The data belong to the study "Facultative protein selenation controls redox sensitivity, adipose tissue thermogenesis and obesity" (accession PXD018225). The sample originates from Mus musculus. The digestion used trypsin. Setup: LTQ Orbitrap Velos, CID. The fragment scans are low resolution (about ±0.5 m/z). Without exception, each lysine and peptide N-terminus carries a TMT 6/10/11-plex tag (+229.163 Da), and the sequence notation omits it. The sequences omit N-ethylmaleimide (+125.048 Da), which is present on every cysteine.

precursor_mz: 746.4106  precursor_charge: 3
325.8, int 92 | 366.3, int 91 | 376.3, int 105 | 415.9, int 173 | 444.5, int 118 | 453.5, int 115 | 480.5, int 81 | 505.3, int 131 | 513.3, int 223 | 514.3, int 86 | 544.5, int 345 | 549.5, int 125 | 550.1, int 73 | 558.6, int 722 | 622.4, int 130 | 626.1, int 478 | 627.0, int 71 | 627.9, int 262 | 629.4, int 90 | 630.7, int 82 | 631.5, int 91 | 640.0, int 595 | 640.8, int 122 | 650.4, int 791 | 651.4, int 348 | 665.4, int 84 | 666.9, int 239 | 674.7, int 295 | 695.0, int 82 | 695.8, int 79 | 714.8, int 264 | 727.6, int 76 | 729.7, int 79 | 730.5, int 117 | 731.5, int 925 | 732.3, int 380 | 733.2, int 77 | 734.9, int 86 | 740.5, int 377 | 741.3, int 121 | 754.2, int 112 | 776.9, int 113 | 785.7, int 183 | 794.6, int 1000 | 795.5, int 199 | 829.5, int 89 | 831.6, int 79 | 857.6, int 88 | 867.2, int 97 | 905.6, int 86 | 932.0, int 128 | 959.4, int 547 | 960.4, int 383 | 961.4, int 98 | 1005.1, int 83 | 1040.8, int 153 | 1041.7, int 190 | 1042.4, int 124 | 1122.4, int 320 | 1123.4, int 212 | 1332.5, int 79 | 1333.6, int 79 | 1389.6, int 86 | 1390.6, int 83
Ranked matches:
* AVLHPTGPLYCPEEK, very high
PTMs: only the fixed ones; Elemental formula: C97[13C]8H163N21[15N]2O28S; Calculated mass: 2236.1968 Da; Cleavages seen: 9 of 14; Protein: Mitochondrial Rho GTPase 1 (Rhot1, Q8BG51); Position in protein: 178-192; Organism: Mus musculus; Precursor neutral mass: 2236.210 Da
What each peak is: 325.8 is b4 2+, 366.3 is y4 2+, 376.3 is y1, 453.5 is b7 2+, 480.5 is y5 2+, 505.3 is y2, 513.3 is b3, 514.3 is b3 isotope, 549.5 is b9-H2O 2+, 558.6 is b9 2+, 622.4 is a4, 640.0 is b10 2+, 650.4 is b4, 651.4 is b4 isotope, 666.9 is y8 2+, 695.8 is y9 2+, 731.5 is y4, 732.3 is y4 isotope, 740.5 is precursor-H2O 3+, 754.2 is b11 2+, 794.6 is y11 2+, 867.2 is b13 2+, 905.6 is b7, 959.4 is y5, 960.4 is y5 isotope, 1122.4 is y6, 1123.4 is y6 isotope, 1332.5 is y8, 1333.6 is y8 isotope, 1389.6 is y9, 1390.6 is y9 isotope